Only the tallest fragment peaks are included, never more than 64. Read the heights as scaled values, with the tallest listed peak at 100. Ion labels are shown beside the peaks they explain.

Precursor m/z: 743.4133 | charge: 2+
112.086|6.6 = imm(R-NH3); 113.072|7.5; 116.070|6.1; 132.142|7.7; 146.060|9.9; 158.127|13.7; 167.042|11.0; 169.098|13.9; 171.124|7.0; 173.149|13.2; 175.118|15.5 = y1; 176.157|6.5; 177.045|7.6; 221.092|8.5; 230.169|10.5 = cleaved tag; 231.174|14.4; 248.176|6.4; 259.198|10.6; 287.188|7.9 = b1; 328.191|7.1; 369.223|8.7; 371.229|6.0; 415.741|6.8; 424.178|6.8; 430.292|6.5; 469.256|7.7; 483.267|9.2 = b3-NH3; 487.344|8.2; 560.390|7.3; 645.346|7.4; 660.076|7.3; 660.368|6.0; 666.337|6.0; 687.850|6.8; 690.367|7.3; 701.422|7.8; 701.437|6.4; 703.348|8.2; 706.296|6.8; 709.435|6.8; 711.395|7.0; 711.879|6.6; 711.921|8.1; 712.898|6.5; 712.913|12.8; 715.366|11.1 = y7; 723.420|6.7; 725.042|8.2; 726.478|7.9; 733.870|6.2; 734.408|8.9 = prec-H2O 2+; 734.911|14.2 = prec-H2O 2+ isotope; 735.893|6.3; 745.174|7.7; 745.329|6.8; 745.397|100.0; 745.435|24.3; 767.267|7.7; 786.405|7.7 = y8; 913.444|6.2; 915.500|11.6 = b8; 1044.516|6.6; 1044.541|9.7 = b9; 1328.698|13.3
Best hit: [+229.1629]-GVNSLAGSEVPAR
P(correct): 85%
Mods: a TMT 6/10/11-plex tag on the N-terminus
Chemical formula: C60[13C]4H109N18[15N]O21
Calculated mass: 1484.8150 Da
Share of listed intensity explained: 17%
Protein match: Cysteine peptidase 3 (A0A8K1NY12)
Position in protein: 64-76
Cleavage: one end was not made by the enzyme

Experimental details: Experimental condition: organism: Haematococcus pluvialis; material: extracellular vesicles from culture medium; treatment: high light (350 µmol/m2/s) and sodium acetate (45 mM) stress; extract: exosome protein extraction kit, tryptic peptides; method: TMT labelling, HPLC fractionation, LC-MS/MS. Digest: trypsin.